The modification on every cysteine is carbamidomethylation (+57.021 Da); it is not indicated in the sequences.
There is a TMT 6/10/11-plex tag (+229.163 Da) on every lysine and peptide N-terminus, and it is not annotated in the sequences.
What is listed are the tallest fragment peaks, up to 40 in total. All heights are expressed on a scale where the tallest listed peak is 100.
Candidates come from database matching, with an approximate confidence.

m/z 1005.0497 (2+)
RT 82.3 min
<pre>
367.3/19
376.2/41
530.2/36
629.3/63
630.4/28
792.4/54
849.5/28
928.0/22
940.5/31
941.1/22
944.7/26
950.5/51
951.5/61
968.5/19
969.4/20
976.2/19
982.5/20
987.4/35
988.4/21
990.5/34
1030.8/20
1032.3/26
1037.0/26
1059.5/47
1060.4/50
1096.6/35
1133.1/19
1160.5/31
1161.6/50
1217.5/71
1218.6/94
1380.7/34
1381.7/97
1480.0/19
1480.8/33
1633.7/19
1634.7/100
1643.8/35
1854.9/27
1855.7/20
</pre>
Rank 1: HYVYGPLPQSFDK, probability 99%
Chemical formula: C90[13C]8H143N19[15N]2O24
Theoretical neutral mass: 2008.0824 Da
Precursor mass error: +1.2 ppm
Bond coverage: 7 of 12
Protein: Cytochrome c oxidase subunit 4 isoform 1, mitochondrial (COX4I1, P13073)
Matched peaks:
367.3 b1
376.2 y1
530.2 b2
629.3 b3
630.4 b3 iso1
792.4 b4
849.5 b5
950.5 y6
1059.5 b7
1160.5 y8
1217.5 y9
1380.7 y10
1633.7 b12

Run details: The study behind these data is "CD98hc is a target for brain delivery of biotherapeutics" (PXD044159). The specimen is from Homo sapiens. The protease used was trypsin. The mass spectrometer used was Orbitrap Fusion, with CID as the fragmentation method. The fragment scans are low resolution (about ±0.5 m/z).